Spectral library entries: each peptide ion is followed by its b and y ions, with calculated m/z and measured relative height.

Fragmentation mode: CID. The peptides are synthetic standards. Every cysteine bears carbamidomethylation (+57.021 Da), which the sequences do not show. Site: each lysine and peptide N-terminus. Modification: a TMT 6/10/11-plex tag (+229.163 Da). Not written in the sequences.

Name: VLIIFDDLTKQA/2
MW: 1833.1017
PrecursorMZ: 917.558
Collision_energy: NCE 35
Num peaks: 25
329.239 350 b1
442.323 589 b2
510.282 20 y7²⁺
555.407 999 b3
575.371 110 y3
583.816 70 y8²⁺
640.358 170 y9²⁺
668.491 739 b4
676.419 130 y4
696.900 30 y10²⁺
753.442 30 y11²⁺
789.503 549 y5
809.005 310 b10²⁺
815.559 539 b5
873.034 829 b11²⁺
904.530 599 y6
930.586 579 b6
1019.557 819 y7
1045.613 390 b7
1158.697 70 b8
1166.625 939 y8
1259.745 50 b9
1279.710 719 y9
1392.794 310 y10
1505.878 260 y11

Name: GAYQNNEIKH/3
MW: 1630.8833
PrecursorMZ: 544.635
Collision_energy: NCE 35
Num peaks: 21
156.077 30 y1
257.171 30 y2²⁺
287.192 10 b1
313.713 70 y3²⁺
358.229 50 b2
378.234 30 y4²⁺
435.256 60 y5²⁺
492.277 50 y6²⁺
513.335 490 y2
521.292 280 b3
556.307 10 y7²⁺
626.419 150 y3
637.838 40 y8²⁺
649.351 160 b4
673.357 40 y9²⁺
738.914 999 b9²⁺
755.461 50 y4
763.394 80 b5
869.504 10 y5
877.437 30 b6
1006.479 80 b7

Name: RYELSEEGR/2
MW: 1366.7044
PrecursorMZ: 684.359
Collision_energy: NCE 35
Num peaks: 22
232.140 621 y2
289.132 22 y5²⁺
345.674 44 y6²⁺
361.183 710 y3
386.271 289 b1
396.234 44 b4²⁺
439.750 155 b5²⁺
490.226 133 y4
504.272 178 b6²⁺
549.335 244 b2
568.793 244 b7²⁺
577.258 200 y5
597.304 466 b8²⁺
678.377 355 b3
690.342 488 y6
791.461 67 b4
819.384 155 y7
878.493 244 b5
982.448 533 y8
1007.536 821 b6
1136.578 999 b7
1193.600 333 b8

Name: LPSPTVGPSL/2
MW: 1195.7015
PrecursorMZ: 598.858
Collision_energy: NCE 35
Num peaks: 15
219.134 20 y2
316.187 230 y3
343.254 160 b1
373.208 629 y4
440.307 80 b2
472.277 430 y5
527.339 180 b3
573.324 30 y6
670.377 110 y7
725.440 490 b5
757.409 10 y8
824.508 999 b6
854.462 200 y9
881.529 390 b7
1065.614 10 b9

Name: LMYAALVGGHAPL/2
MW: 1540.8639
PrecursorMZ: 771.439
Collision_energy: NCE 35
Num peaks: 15
343.254 10 b1
551.294 20 y6
621.847 649 b10²⁺
650.362 60 y7
657.366 999 b11²⁺
705.892 80 b12²⁺
708.395 20 b4
779.432 30 b5
892.516 50 b6
991.585 90 b7
1048.606 30 b8
1105.628 100 b9
1199.624 10 y12
1242.687 20 b10
1313.724 30 b11

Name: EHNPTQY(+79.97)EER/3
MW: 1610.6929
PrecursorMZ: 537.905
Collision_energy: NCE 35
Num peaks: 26
175.119 110 y1
248.639 50 b2²⁺
304.162 270 y2
305.661 509 b3²⁺
338.621 10 y4²⁺
354.187 110 b4²⁺
359.213 70 b1
402.650 40 y5²⁺
404.711 230 b5²⁺
433.204 80 y3
453.174 80 y6²⁺
468.740 80 b6²⁺
496.272 579 b2
501.700 999 y7²⁺
558.721 130 y8²⁺
590.255 120 b7²⁺
610.315 699 b3
627.251 30 y9²⁺
654.777 280 b8²⁺
676.234 200 y4
707.367 10 b4
719.298 150 b9²⁺
804.292 170 y5
808.415 30 b5
905.340 70 y6
1002.393 140 y7